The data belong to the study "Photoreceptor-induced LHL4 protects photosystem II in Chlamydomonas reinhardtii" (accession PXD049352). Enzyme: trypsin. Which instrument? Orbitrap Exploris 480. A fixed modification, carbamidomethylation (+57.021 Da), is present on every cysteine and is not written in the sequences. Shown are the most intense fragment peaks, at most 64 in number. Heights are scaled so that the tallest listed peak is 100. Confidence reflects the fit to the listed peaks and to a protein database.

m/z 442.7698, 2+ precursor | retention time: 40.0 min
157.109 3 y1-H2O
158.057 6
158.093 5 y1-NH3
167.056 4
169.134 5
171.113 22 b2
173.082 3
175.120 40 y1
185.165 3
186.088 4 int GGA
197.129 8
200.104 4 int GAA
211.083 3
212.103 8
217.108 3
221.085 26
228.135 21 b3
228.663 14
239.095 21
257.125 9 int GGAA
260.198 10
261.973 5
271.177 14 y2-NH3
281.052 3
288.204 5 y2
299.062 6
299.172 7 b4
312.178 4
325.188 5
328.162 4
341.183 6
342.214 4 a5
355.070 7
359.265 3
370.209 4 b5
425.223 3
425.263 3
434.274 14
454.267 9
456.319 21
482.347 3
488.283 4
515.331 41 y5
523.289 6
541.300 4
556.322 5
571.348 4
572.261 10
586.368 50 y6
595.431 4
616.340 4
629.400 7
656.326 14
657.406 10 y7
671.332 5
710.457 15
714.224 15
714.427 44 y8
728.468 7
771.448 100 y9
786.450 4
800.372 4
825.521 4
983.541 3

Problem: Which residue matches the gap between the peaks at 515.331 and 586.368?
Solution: The two peaks differ by 71.037; this matches alanine (A), residue mass 71.037.

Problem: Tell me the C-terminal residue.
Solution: Residue: arginine (R).

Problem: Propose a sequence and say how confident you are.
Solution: LGGAAAGVLR
Match probability: 99%